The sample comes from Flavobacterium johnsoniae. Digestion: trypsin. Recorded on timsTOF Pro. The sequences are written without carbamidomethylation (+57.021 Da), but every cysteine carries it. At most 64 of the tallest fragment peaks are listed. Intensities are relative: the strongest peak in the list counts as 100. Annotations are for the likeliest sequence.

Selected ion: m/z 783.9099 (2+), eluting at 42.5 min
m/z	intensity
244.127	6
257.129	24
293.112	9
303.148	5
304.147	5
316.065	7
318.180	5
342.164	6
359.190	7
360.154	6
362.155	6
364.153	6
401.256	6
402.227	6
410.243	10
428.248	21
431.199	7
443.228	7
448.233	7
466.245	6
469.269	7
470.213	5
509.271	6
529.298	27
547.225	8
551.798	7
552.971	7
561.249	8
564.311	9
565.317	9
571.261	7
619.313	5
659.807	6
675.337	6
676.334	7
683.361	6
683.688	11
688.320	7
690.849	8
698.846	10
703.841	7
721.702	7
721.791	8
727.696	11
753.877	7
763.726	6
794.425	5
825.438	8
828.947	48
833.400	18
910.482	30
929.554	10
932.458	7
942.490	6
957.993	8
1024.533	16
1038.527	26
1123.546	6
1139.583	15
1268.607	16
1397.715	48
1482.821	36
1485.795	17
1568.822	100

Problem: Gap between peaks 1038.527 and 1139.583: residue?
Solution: Observed 101.056, residue mass 101.048, matched to threonine (T).

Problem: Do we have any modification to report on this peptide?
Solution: None to report.

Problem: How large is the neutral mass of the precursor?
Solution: Result 1565.805 Da; calc: (m/z − 1.00728) × 2.

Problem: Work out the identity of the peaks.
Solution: y3 +NGK = 318.180, y5 +VF = 564.311, y9 = 1038.527, y10 +T = 1139.583, y11 +E = 1268.607, y12++ +K = 698.846, b4 = 428.248, b5 +T = 529.298, b10++ = 551.798, b4-H2O = 410.243

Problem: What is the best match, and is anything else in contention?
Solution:
#1 AVKETPDYVVFNGK | secure, 99%

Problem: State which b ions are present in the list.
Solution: b4, b5 and b10.

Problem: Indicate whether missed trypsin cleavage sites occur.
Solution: 1 missed: after K3.